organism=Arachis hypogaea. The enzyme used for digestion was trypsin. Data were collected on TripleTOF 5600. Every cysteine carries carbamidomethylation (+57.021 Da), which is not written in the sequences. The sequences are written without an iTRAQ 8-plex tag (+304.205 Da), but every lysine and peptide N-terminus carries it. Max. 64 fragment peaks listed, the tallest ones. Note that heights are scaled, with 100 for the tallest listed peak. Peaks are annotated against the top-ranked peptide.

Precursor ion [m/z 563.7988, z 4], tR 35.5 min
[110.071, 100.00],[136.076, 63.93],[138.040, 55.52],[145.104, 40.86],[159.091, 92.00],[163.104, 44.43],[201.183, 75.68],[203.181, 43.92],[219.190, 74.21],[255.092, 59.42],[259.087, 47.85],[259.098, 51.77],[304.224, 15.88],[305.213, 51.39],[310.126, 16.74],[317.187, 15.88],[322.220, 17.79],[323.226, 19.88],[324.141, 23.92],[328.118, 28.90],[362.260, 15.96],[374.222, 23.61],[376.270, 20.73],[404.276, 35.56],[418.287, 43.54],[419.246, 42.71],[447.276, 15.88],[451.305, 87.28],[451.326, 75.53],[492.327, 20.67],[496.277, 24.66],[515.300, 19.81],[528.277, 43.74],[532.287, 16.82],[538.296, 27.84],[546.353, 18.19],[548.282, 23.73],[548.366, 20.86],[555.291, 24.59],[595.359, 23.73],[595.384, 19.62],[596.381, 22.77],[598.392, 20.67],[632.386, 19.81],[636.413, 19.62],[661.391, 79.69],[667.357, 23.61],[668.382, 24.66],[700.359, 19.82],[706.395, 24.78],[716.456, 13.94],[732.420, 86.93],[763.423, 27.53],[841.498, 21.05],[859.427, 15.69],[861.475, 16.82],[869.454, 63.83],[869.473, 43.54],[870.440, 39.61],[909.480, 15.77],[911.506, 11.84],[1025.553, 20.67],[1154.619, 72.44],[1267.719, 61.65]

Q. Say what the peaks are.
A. 110.07 [H immonium], 159.09 [W immonium], 305.21 [whole tag], 418.29 [b1], 451.33 [y1], 528.28 [b6(2+)], 546.35 [b2], 595.38 [y3], 661.39 [b3], 706.40 [y4-NH3], 732.42 [b4], 869.47 [b5], 909.48 [y13-NH3(2+)], 1154.62 [b7], 1267.72 [b8]

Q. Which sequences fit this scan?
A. LQDAHWVLMMQGSK
Conf.: 0.99

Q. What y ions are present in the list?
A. y1 and y3.

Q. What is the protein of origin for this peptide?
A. Zinc protease PQQL-like (Ahy_B03g064719, A0A445A054), residues 183 to 196 (shared; other genes: 1).

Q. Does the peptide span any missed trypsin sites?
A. Zero.